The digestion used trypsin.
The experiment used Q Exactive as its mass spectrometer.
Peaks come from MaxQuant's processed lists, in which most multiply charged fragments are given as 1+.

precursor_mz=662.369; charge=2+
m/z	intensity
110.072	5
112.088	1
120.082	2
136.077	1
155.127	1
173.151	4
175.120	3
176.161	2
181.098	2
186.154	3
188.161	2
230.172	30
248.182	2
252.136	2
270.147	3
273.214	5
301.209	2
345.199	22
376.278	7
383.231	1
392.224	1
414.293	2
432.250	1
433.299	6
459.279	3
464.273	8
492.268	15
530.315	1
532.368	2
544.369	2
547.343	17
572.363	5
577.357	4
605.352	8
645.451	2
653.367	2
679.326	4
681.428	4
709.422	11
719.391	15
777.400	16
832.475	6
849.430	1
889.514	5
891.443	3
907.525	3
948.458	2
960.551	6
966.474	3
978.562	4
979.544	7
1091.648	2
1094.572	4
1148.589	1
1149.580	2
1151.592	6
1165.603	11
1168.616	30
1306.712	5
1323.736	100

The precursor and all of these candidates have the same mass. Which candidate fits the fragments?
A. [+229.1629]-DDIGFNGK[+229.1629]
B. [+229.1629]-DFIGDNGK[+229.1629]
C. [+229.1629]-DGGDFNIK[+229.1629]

[+229.1629]-DFIGDNGK[+229.1629], option B. Matched ions (b and y): 8 for A, 12 for B and 4 for C.

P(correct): 0.99
Fragment annotation:
- y1, 376.278
- y2, 433.299
- y3, 547.343
- y5, 719.391
- y6, 832.475
- y7, 979.544
- b1, 345.199
- b2, 492.268
- b3, 605.352
- b5, 777.400
- b6, 891.443
- b7, 948.458
- y3-17, 530.315
- a2, 464.273
- a3, 577.357
- precursor-18(2+), 653.367
- precursor, 1323.736
- immonium F, 120.082
- intact tag, 230.172